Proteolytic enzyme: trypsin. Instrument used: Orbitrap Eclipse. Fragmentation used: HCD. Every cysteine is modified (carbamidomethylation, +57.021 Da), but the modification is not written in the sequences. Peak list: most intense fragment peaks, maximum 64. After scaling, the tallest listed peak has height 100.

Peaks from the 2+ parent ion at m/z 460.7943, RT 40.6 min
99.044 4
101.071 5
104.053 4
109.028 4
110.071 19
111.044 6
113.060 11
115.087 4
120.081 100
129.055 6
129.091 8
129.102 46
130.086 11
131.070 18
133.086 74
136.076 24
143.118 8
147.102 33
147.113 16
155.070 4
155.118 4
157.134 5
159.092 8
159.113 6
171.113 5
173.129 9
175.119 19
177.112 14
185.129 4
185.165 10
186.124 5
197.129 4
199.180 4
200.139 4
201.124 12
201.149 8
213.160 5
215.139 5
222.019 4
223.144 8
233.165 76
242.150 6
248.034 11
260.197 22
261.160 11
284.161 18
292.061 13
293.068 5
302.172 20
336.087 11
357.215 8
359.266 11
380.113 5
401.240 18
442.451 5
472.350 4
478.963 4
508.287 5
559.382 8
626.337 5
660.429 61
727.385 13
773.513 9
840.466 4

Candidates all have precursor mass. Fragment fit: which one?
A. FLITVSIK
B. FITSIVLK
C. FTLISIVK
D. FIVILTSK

B, i.e. FITSIVLK. Compare the matched b and y ions: 5 for A, 8 for B, 4 for C and 4 for D.

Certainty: high
What each peak is:
mz,ion
147.113,y1
260.197,y2
359.266,y3
472.350,y4
559.382,y5
660.429,y6
773.513,y7
261.160,b2
129.102,y1-H2O
130.086,y1-NH3
233.165,a2
284.161,internal ITS-H2O
302.172,internal ITS
401.240,internal TSIV
120.081,immonium F